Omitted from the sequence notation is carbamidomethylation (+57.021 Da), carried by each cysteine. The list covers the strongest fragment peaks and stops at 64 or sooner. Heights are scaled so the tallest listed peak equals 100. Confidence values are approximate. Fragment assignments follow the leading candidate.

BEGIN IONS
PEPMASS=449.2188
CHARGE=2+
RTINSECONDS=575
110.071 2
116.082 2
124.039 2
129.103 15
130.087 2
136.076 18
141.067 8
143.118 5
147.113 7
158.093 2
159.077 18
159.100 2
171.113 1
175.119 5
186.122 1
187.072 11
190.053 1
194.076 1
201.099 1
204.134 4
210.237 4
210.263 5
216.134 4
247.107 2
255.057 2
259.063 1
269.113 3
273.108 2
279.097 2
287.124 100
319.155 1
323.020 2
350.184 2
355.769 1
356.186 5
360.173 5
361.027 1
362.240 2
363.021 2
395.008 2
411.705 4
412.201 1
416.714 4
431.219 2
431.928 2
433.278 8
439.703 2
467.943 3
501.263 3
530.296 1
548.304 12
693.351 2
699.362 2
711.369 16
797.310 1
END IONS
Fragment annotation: 147.11 (y1), 362.24 (y3), 433.28 (y4), 548.30 (y5), 711.37 (y6), 356.19 (y6^2), 187.07 (b2), 129.10 (y1-H2O), 130.09 (y1-NH3), 530.30 (y5-H2O), 693.35 (y6-H2O), 411.71 (y7-H2O^2), 412.20 (y7-NH3^2), 159.08 (a2), 136.08 (imm Y)
Leading candidate: GEYDASKK
Confidence: high, 99%
Formula: C38H60N10O15; Calculated monoisotopic mass: 896.4240 Da; Precursor mass error: -1.0 ppm; Explained intensity: 39%; Bonds covered: 5 of 7; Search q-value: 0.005; Protein match: 17S U2 SnRNP complex component HTATSF1 (HTATSF1, O43719); Protein positions: 222-229; Neutral mass: 896.423 Da

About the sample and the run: Sample origin: Homo sapiens. The protein sample was treated with trypsin for digestion. Measured on LTQ Orbitrap (HCD).